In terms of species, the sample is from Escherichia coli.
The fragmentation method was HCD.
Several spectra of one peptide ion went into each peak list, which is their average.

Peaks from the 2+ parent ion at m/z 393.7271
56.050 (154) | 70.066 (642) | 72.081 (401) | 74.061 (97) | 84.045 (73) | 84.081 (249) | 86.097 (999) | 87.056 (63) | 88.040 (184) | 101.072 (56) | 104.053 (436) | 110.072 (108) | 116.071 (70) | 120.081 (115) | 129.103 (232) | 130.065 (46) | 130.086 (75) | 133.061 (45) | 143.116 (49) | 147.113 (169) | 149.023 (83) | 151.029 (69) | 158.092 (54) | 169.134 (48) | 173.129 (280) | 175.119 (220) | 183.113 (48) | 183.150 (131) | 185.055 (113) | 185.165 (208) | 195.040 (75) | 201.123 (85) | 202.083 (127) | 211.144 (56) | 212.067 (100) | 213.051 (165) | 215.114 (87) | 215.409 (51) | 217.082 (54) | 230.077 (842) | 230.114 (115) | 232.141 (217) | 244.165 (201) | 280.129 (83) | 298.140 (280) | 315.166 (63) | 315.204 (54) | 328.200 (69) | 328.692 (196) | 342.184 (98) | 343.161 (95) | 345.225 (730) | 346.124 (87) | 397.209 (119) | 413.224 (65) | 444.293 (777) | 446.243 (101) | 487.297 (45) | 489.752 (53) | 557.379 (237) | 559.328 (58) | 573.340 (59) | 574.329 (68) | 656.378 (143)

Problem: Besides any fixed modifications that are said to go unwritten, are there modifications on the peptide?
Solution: No reportable modification.

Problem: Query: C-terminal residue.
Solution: R, arginine.

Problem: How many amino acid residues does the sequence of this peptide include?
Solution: Residues: 7.

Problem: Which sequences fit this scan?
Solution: DNIVLGR, probability 0.99

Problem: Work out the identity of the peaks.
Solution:
175.119: y1
232.141: y2
345.225: y3
444.293: y4
557.379: y5
230.077: b2
343.161: b3
158.092: y1-NH3
215.114: y2-NH3
328.200: y3-NH3
212.067: b2-H2O
213.051: b2-NH3
88.040: a1
202.083: a2
315.166: a3
72.081: imm. V
86.097: imm. L/I
87.056: imm. N

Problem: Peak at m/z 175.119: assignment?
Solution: Identity of m/z 175.119: y1 - the last residue (R), charge 1+.

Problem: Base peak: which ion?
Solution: That peak, m/z 86.097, is imm. L/I: the immonium ion of leucine or isoleucine.

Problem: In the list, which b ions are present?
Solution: b2 and b3.

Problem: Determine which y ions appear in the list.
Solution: y1, y2, y3, y4 and y5.